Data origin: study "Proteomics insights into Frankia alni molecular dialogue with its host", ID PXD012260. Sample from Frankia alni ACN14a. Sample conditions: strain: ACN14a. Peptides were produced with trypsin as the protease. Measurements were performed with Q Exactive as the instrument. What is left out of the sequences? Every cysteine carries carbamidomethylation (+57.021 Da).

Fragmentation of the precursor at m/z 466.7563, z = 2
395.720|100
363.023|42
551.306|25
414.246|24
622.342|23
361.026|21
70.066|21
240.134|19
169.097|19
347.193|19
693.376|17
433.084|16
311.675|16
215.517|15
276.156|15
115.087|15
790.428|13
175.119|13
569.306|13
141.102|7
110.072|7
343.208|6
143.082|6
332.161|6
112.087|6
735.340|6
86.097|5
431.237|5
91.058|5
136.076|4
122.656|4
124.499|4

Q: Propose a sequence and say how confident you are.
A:
* AAPAAHAPAR (firm)

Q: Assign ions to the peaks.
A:
- 175.119: y1
- 343.208: y3
- 414.246: y4
- 551.306: y5
- 276.156: y5^2+
- 622.342: y6
- 311.675: y6^2+
- 693.376: y7
- 347.193: y7^2+
- 790.428: y8
- 395.720: y8^2+
- 431.237: y9^2+
- 143.082: b2
- 240.134: b3
- 115.087: a2
- 141.102: internal-AP-CO
- 169.097: internal-AP
- 70.066: immonium P
- 110.072: immonium H
- 112.087: immonium R-NH3

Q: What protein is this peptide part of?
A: Xylose isomerase-like TIM barrel domain-containing protein (FRAAL0969, Q0RS30), residues 11 to 20.

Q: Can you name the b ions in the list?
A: b2 and b3.

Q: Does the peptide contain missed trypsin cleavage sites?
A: No missed cleavages.